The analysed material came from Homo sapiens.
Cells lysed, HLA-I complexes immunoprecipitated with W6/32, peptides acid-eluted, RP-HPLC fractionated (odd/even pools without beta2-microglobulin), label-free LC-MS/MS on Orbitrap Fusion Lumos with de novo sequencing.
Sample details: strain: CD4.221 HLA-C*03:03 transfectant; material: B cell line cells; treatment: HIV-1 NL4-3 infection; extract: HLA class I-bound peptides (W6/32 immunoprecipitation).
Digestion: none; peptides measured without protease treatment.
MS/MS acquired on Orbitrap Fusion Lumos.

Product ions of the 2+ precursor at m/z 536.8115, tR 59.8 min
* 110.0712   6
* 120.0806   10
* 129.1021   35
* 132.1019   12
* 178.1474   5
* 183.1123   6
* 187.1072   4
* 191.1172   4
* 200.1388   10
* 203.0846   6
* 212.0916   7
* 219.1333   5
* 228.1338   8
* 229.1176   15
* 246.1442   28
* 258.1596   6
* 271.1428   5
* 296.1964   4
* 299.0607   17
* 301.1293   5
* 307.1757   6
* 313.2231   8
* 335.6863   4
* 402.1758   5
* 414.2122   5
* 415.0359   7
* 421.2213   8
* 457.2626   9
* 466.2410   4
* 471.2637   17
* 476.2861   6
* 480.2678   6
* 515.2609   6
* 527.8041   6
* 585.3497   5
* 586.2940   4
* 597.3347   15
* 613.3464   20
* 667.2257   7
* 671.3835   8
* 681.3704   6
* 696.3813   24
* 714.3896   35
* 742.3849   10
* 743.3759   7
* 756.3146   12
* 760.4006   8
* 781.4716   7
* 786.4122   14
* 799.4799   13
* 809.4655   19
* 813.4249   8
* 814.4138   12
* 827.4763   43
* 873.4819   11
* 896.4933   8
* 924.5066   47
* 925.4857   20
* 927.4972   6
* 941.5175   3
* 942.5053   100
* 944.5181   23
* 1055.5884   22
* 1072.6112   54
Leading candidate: KAIYHTLNL
Conf.: 99%
PTMs: none; Molecular formula: C50H81N13O13; Calculated monoisotopic mass: 1071.6077 Da; Mass error: +0.7 ppm; Share of listed intensity explained: 52%; Backbone bonds with an ion: 8 of 8; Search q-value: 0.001; Protein: V-type proton ATPase 116 kDa subunit a 1 (ATP6V0A1, Q93050); Protein positions: 301-309; Neutral mass: 1071.608 Da; Stretches of unproven order: none
Peak labels:
- immonium H, 110.0712
- y1, 132.1019
- b2-17, 183.1123
- b2, 200.1388
- y2-18, 228.1338
- y2-17, 229.1176
- y2, 246.1442
- b3-17, 296.1964
- internal YH, 301.1293
- b5^2+, 307.1757
- b3, 313.2231
- internal YHT, 402.1758
- internal IYH, 414.2122
- internal HTLN, 466.2410
- b8^2+, 471.2637
- b4, 476.2861
- internal IYHT, 515.2609
- p-18^2+, 527.8041
- a5, 585.3497
- y5, 597.3347
- b5, 613.3464
- b6-18, 696.3813
- b6, 714.3896
- y6-18, 742.3849
- y6-17, 743.3759
- y6, 760.4006
- a7, 799.4799
- b7-18, 809.4655
- b7, 827.4763
- y7, 873.4819
- y8-17, 927.4972
- b8, 941.5175
- y8, 944.5181
- p, 1072.6112